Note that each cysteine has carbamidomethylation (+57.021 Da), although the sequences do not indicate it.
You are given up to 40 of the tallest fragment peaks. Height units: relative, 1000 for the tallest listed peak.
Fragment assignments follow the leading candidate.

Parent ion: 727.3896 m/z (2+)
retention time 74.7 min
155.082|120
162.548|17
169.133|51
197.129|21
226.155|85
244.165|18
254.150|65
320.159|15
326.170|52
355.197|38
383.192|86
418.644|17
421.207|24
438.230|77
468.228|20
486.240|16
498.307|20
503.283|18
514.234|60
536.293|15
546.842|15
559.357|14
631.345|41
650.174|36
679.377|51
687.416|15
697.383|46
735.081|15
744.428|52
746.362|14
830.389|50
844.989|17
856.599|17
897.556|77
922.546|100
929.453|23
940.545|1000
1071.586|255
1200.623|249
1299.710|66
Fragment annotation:
- y_9, 940.545
- y_10, 1071.586
- y_11, 1200.623
- b_2, 155.082
- b_4, 383.192
- a_3, 226.155
- y_12, 1299.710
- b_3, 254.150
- b_5, 514.234
- y_7, 744.428
- int(PVE), 326.170
- int(PV-CO), 169.133
- y_6, 631.345
- a_4, 355.197
- int(PV), 197.129
- y_2, 244.165
- y_5, 503.283
- a_5, 486.240
- y_10++, 536.293
Possible identities:
1. GPVEMPVIQTGTPK 99%
PTMs: none
Calculated monoisotopic mass: 1452.7647 Da
Error: -0.0 ppm
Intensity explained: 77%
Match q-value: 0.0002
Neutral mass: 1452.765 Da
Order taken from the database: G1-P2, P6-V7, T10-T12, P13-K14

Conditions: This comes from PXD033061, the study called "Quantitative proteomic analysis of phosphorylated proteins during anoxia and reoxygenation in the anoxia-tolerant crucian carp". The biological source of the sample is Carassius carassius. Recorded for this sample: material: brain; extract: phosphopeptides (TiO2 enrichment). Proteins were proteolysed with trypsin. Run on Q Exactive.